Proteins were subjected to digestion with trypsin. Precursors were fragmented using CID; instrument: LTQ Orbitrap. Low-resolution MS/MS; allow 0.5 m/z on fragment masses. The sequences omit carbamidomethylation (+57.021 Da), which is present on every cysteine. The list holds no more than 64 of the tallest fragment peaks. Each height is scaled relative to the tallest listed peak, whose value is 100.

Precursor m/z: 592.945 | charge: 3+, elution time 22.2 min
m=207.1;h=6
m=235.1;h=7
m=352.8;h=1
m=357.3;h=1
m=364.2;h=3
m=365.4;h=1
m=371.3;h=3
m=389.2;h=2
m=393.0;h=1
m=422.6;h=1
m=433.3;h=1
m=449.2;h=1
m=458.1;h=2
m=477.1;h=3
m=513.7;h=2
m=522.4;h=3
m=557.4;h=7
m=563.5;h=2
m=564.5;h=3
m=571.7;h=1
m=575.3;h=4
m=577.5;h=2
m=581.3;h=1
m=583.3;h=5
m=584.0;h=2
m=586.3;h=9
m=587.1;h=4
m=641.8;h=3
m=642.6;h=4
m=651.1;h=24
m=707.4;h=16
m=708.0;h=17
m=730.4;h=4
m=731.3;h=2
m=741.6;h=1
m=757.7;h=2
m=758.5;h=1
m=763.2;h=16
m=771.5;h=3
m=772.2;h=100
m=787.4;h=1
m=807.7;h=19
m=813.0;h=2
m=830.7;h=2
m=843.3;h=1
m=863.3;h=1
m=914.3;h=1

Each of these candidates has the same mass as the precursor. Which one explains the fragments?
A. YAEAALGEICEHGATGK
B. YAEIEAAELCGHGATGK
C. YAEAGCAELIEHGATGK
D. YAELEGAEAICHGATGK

Option D.

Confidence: secure
Fragment ions:
* 772.2 = y15++
* 651.1 = y13++
* 807.7 = y16++
* 707.4 = y14++
* 763.2 = y15-H2O++ or y15-NH3++
* 586.3 = y12++
* 235.1 = b2
* 207.1 = a2
* 730.4 = y7
* 364.2 = b3
* 522.4 = y10++
* 641.8 = y13-H2O++
* 477.1 = b4
* 458.1 = y9++
* 731.3 = y7 isotope